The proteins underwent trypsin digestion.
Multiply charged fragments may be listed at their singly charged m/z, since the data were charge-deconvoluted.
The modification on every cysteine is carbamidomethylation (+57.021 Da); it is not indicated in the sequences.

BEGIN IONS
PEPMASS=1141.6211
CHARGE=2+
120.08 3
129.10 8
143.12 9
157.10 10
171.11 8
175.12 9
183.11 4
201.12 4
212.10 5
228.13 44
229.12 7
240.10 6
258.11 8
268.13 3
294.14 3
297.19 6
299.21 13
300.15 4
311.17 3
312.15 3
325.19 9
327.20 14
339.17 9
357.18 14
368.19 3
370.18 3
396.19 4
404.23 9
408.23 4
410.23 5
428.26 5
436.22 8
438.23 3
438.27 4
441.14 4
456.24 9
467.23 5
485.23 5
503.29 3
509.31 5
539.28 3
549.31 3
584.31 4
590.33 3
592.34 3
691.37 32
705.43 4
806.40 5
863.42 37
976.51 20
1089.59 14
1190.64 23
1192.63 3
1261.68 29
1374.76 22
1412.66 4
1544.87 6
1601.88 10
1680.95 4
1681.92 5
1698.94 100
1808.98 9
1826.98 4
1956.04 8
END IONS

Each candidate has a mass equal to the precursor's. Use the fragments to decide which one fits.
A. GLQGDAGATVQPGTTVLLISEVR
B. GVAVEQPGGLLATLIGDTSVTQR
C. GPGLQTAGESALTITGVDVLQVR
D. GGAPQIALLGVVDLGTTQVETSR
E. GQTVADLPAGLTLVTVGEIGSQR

Choice B, GVAVEQPGGLLATLIGDTSVTQR.

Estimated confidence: 99%
Interpreted peaks:
m/z 1698.94: y17
m/z 228.13: b3
m/z 863.42: y8
m/z 691.37: y6
m/z 1261.68: y12
m/z 1190.64: y11
m/z 1374.76: y13
m/z 976.51: y9
m/z 1089.59: y10
m/z 357.18: int VEQ
m/z 327.20: b4
m/z 299.21: a4
m/z 157.10: b2
m/z 1601.88: y16
m/z 143.12: int VA-CO
m/z 339.17: int VEQ-H2O
m/z 456.24: b5
m/z 1808.98: y18-H2O
m/z 325.19: int PGGL
m/z 175.12: y1
m/z 404.23: y3
m/z 171.11: int VA
m/z 129.10: a2
m/z 258.11: int EQ
m/z 1956.04: y19
m/z 229.12: int VE
m/z 1544.87: y15
m/z 240.10: int EQ-H2O
m/z 509.31: int PGGLLA
m/z 806.40: y7
m/z 1681.92: y17-NH3
m/z 212.10: int PGG
m/z 1826.98: y18
m/z 183.11: int VT-H2O
m/z 300.15: int AVE
m/z 438.27: int PGGLL
m/z 584.31: b6
m/z 201.12: int VT
m/z 590.33: y5
m/z 503.29: y4